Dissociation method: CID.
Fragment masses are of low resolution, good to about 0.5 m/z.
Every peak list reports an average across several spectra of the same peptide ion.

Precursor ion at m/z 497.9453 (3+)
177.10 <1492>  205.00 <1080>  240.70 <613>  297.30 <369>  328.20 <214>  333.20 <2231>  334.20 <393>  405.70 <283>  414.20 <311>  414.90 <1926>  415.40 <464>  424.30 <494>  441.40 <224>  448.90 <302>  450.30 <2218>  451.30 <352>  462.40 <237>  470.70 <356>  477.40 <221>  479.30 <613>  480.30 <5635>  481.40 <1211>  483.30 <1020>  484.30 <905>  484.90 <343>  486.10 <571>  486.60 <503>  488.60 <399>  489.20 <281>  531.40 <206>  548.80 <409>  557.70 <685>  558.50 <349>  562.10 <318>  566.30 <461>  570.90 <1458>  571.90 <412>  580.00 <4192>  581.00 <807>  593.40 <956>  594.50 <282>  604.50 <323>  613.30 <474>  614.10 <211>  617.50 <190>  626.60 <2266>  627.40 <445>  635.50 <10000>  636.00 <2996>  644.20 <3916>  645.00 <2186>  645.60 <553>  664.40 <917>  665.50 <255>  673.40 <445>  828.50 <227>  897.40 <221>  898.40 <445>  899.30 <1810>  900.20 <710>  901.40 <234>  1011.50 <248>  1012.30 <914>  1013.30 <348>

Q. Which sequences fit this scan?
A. TCQFLNINRRVK [very strong, 99%]

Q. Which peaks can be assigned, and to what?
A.
m/z 177.10: a2
m/z 205.00: b2
m/z 333.20: b3
m/z 450.30: y7²⁺
m/z 480.30: b4
m/z 481.40: b4 M+1
m/z 580.00: y9²⁺
m/z 593.40: b5
m/z 594.50: b5 M+1
m/z 644.20: y10²⁺
m/z 664.40: b11-H2O²⁺
m/z 673.40: b11²⁺

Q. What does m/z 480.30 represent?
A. You are looking at b4 at m/z 480.30, which corresponds to the first 4 residues (TCQF), charge 1+.

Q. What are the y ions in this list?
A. y7, y9 and y10.

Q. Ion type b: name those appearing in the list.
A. b2, b3, b4, b5 and b11.